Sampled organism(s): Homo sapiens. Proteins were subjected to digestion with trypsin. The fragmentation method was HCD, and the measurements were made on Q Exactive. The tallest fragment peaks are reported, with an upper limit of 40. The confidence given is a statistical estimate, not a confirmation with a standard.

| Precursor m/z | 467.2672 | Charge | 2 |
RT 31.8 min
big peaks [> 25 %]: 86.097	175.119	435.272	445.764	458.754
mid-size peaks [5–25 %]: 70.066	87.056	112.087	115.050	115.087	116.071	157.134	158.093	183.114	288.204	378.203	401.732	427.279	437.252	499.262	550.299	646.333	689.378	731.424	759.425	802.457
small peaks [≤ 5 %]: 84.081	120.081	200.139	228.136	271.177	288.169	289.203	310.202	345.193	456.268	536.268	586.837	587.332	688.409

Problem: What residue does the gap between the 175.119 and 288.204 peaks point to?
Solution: Difference 113.085, in line with leucine or isoleucine (L/I) (residue mass 113.084).

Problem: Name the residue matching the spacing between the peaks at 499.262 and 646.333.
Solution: Measured gap 147.071 versus residue mass 147.068: a match to phenylalanine (F).

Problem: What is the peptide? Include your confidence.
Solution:
1) [+43.0058]-ALRDFLR (prob. 85%)

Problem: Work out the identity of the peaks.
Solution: 458.75 (prec-NH3(2+)); 86.10 (imm L/I); 175.12 (y1); 435.27 (y3); 499.26 (b4); 550.30 (y4); 158.09 (y1-NH3); 689.38 (y5-NH3); 646.33 (b5); 112.09 (imm R-NH3); 115.05 (b1); 802.46 (y6-NH3); 731.42 (a6); 759.43 (b6); 401.73 (y6-NH3(2+)); 288.20 (y2); 87.06 (a1); 120.08 (imm F); 200.14 (a2); 345.19 (y5-NH3(2+)); 228.14 (b2); 271.18 (y2-NH3)

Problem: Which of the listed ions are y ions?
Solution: y1, y2, y3 and y4.

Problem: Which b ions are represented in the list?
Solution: b1, b2, b4, b5 and b6.

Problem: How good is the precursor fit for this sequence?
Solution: The computed m/z is 467.2669; the error is therefore +0.7 ppm.